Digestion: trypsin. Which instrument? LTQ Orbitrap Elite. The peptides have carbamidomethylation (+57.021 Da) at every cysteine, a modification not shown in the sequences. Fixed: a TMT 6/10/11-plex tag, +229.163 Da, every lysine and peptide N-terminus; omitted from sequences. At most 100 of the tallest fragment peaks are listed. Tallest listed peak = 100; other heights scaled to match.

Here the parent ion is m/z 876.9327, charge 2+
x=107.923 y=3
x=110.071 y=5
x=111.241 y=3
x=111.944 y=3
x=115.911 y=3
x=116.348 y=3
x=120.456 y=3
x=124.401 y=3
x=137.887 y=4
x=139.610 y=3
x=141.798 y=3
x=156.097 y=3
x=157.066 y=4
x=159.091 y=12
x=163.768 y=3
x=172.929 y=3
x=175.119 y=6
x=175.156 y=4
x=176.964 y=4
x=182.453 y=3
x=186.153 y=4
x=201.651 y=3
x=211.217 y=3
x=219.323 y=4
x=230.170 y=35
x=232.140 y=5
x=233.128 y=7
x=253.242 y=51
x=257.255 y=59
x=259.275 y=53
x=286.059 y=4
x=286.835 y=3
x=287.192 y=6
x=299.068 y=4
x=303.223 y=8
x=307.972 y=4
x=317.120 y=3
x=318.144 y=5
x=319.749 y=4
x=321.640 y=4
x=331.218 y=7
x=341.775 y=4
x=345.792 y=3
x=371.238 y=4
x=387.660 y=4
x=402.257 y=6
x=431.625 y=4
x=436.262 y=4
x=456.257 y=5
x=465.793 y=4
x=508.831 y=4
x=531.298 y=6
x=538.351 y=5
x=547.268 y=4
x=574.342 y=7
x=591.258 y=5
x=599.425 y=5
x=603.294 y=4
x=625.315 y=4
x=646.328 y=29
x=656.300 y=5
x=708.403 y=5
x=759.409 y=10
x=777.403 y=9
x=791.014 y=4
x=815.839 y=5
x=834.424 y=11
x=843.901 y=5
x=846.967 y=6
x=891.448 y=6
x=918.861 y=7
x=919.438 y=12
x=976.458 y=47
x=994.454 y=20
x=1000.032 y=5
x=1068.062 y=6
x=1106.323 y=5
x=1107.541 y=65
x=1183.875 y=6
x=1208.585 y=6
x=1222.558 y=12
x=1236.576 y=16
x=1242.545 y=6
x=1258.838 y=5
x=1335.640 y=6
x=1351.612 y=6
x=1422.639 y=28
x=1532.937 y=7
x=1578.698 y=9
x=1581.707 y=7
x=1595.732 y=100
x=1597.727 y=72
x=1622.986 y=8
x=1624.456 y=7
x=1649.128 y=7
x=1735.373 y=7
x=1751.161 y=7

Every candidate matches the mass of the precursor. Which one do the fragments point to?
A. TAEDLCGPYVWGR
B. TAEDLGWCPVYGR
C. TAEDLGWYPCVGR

A, namely TAEDLCGPYVWGR.

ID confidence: 99%
Fragment annotation: 159.091 = Imm-W, 175.119 = y1, 230.170 = cleaved tag, 232.140 = y2, 303.223 = a1, 318.144 = int. GPY, 331.218 = b1, 402.257 = b2, 531.298 = b3, 603.294 = int. PYVWG, 646.328 = b4, 759.409 = b5, 777.403 = y6, 834.424 = y7, 891.448 = a6, 919.438 = b6, 976.458 = b7, 994.454 = y8, 1107.541 = y9, 1208.585 = a9, 1222.558 = y10, 1236.576 = b9, 1335.640 = b10, 1351.612 = y11, 1422.639 = y12